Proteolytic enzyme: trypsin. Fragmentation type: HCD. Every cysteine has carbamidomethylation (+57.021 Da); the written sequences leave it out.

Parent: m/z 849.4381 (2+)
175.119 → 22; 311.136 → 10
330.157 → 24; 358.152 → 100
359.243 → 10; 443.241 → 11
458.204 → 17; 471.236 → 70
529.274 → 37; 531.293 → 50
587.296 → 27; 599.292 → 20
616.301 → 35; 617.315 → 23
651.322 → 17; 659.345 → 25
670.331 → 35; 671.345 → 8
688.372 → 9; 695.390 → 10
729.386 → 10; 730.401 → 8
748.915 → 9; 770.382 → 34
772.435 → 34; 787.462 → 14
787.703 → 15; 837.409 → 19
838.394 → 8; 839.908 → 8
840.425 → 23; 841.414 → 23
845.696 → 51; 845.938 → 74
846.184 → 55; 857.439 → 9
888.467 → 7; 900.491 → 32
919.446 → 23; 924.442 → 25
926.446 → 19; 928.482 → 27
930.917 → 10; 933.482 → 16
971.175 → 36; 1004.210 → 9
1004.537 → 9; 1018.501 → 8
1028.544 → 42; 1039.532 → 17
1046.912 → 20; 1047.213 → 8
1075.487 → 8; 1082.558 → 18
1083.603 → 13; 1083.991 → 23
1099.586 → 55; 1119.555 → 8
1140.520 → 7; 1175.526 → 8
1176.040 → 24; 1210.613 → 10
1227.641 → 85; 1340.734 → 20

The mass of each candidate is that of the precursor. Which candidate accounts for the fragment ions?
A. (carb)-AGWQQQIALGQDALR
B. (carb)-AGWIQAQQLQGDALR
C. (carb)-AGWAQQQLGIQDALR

Chosen: B ((carb)-AGWIQAQQLQGDALR).

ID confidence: 0.99
Explained peaks: b3 (358.152); y11 (1227.641); b4 (471.236); y10 (1099.586); y5 (531.293); y9 (1028.544); b6 (670.331); y7 (772.435); y8 (900.491); y6 (659.345); a3 (330.157); precursor-H2O^2+ (840.425); y1 (175.119); b5 (599.292); y12 (1340.734); b8 (926.446); y10-NH3 (1082.558); b9 (1039.532); a4 (443.241); y3 (359.243); y11-NH3 (1210.613)